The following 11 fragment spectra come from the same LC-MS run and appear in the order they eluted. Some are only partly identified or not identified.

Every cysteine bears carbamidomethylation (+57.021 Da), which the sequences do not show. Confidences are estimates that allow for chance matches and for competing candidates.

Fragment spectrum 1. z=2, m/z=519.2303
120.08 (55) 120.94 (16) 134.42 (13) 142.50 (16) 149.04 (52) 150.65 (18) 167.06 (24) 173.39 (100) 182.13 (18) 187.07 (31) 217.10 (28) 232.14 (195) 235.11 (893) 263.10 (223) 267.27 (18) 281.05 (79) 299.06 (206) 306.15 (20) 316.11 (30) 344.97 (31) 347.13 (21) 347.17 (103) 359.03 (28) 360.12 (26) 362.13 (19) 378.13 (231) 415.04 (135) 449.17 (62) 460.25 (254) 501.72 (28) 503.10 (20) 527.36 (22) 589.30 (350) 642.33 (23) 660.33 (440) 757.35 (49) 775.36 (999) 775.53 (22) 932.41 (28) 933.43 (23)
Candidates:
  DFDAELDGR | 99%
Monoisotopic mass: 1036.4462 Da
Backbone bonds with an ion: 6 of 8
Interpreted peaks: 775.36 [y7] | 235.11 [a2] | 660.33 [y6] | 589.30 [y5] | 460.25 [y4] | 378.13 [b3] | 263.10 [b2] | 232.14 [y2] | 347.17 [y3] | 449.17 [b4] | 120.08 [imm F] | 757.35 [y7-H2O] | 187.07 [int DA] | 316.11 [int DAE] | 360.12 [b3-H2O]

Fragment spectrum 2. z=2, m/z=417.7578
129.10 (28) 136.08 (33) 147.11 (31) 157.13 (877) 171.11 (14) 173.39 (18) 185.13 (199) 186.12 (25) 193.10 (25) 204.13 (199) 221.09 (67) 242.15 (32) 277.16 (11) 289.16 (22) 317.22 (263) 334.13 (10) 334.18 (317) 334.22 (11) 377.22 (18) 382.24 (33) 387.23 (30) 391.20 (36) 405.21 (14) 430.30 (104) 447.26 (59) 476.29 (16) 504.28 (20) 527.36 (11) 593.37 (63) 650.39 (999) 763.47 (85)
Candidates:
  ALGYIIGK | 99%
Monoisotopic mass: 833.5011 Da
Backbone bonds with an ion: 7 of 7
Interpreted peaks: 650.39 [y6] | 157.13 [a2] | 334.18 [int LGY] | 317.22 [y3] | 185.13 [b2] | 204.13 [y2] | 430.30 [y4] | 763.47 [y7] | 221.09 [int GY] | 593.37 [y5] | 447.26 [int LGYI] | 136.08 [imm Y] | 382.24 [y7++] | 242.15 [b3] | 147.11 [y1] | 129.10 [y1-H2O] | 186.12 [y2-H2O] | 193.10 [int GY-CO] | 377.22 [a4] | 405.21 [b4] | 171.11 [int LG] | 277.16 [int YI]

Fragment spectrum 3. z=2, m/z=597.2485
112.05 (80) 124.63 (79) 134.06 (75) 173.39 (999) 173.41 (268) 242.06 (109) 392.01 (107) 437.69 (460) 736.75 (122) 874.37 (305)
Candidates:
  GFDPEDM(+15.99)NPR | 60%
Interpreted peaks: 437.69 [y7++] | 874.37 [y7]

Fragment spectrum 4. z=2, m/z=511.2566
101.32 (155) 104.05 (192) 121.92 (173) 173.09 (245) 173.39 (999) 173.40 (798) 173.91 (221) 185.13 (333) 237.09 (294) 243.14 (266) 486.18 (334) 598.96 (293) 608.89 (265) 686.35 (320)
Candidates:
  IAAAIMDVM(+15.99)A | 85%
Monoisotopic mass: 1020.4984 Da
Backbone bonds with an ion: 3 of 9
Interpreted peaks: 185.13 [b2] | 686.35 [b7] | 237.09 [y2] | 173.09 [y2-CH4SO] | 104.05 [imm M]

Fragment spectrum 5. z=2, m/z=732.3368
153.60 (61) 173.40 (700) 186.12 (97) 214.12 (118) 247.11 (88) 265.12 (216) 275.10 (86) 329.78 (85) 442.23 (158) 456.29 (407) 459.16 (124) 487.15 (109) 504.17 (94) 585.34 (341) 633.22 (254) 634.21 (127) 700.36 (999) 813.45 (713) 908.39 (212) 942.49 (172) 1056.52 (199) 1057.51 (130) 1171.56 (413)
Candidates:
  EYDNEIDEPAIR | 99%
Monoisotopic mass: 1462.6576 Da
Backbone bonds with an ion: 6 of 11
Interpreted peaks: 700.36 [y6] | 813.45 [y7] | 1171.56 [y10] | 456.29 [y4] | 585.34 [y5] | 633.22 [b5-H2O] | 265.12 [a2] | 942.49 [y8] | 634.21 [b5-NH3] | 504.17 [b4-H2O] | 275.10 [b2-H2O]

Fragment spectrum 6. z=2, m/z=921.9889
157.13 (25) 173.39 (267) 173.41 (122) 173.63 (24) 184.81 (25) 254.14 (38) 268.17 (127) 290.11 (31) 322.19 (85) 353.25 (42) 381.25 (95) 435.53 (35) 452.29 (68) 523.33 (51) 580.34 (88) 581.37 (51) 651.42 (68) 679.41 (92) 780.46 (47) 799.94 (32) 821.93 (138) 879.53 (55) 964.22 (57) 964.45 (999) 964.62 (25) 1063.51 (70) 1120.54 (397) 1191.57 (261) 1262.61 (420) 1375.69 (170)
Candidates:
  VTPGLIAAGVPGAGASSDFR | 90%
Monoisotopic mass: 1841.9636 Da
Backbone bonds with an ion: 8 of 19
Interpreted peaks: 964.45 [y10] | 1262.61 [y14] | 1120.54 [y12] | 1191.57 [y13] | 1375.69 [y15] | 821.93 [y18++] | 268.17 [int PGL] | 381.25 [int PGLI] | 322.19 [y2] | 1063.51 [y11] | 452.29 [int PGLIA] | 879.53 [b10] | 523.33 [int PGLIAA] | 581.37 [b6] | 780.46 [b9]

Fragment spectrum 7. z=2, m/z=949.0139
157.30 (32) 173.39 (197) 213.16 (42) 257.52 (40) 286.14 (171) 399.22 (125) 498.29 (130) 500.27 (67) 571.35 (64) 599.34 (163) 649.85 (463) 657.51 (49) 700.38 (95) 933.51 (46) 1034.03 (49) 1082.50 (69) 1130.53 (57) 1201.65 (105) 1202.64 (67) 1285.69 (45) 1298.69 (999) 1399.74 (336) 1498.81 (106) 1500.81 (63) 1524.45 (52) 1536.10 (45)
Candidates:
  DGIIVTPPLSAGCLAGVTR | 90%
Monoisotopic mass: 1896.0139 Da
Backbone bonds with an ion: 5 of 18
Interpreted peaks: 1298.69 [y13] | 649.85 [y13++] | 1399.74 [y14] | 286.14 [b3] | 599.34 [b6] | 498.29 [b5] | 399.22 [b4] | 1498.81 [y15] | 1201.65 [y12] | 700.38 [y14++] | 571.35 [a6] | 213.16 [int IV]

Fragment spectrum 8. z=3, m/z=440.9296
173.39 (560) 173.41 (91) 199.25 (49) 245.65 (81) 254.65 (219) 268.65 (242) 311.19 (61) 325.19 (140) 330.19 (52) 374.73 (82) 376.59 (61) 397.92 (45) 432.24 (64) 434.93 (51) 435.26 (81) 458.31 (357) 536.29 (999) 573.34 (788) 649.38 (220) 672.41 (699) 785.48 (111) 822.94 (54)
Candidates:
  ERLHIVDGLLR | 90%
Monoisotopic mass: 1319.7674 Da
Backbone bonds with an ion: 4 of 10
Interpreted peaks: 536.29 [b4] | 573.34 [y5] | 672.41 [y6] | 458.31 [y4] | 268.65 [b4++] | 649.38 [b5] | 325.19 [b5++] | 785.48 [y7] | 374.73 [b6++] | 432.24 [b7++]

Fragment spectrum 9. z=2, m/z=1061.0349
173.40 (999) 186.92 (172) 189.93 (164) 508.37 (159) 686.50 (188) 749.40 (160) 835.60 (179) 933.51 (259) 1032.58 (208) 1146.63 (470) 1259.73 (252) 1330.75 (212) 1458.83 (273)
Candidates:
  GEEEAFQAINVELFNAIAR | 90%
Monoisotopic mass: 2120.0538 Da
Backbone bonds with an ion: 6 of 18
Interpreted peaks: 1146.63 [y10] | 1458.83 [y13] | 933.51 [y8] | 1259.73 [y11] | 1330.75 [y12] | 1032.58 [y9]

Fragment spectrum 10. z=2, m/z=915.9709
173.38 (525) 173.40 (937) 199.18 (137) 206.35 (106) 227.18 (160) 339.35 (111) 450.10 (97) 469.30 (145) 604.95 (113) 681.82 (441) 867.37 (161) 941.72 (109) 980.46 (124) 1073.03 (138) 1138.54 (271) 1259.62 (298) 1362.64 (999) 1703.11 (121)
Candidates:
  LILEPGDLLDEVSMMR | 90%
Monoisotopic mass: 1829.9267 Da
Backbone bonds with an ion: 4 of 15
Interpreted peaks: 1362.64 [y12] | 681.82 [y12++] | 867.37 [y7] | 227.18 [b2] | 469.30 [b4] | 199.18 [a2] | 980.46 [y8]

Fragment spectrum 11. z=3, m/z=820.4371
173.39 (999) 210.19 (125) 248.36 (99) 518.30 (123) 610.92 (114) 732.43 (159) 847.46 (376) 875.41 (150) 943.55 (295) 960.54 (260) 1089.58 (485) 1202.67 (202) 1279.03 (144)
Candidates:
  IEETSLAMPATLIEIDLTTLER | 90%
Monoisotopic mass: 2458.2877 Da
Backbone bonds with an ion: 7 of 21
Interpreted peaks: 1089.58 [y9] | 847.46 [y7] | 960.54 [y8] | 1202.67 [y10] | 732.43 [y6] | 875.41 [b8] | 518.30 [y4]

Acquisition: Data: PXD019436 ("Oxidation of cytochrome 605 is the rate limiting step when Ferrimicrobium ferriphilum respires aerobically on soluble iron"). The material is from Ferrimicrobium acidiphilum DSM 19497. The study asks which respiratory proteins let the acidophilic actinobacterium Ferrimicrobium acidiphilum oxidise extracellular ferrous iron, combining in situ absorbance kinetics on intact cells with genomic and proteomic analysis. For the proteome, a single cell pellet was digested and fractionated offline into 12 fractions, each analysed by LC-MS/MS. Conditions of this sample: run type: fraction series; strain: DSM 19497; material: cells; fraction: basic reverse phase fraction 12. The protease here was trypsin. Setup: Orbitrap Fusion, HCD.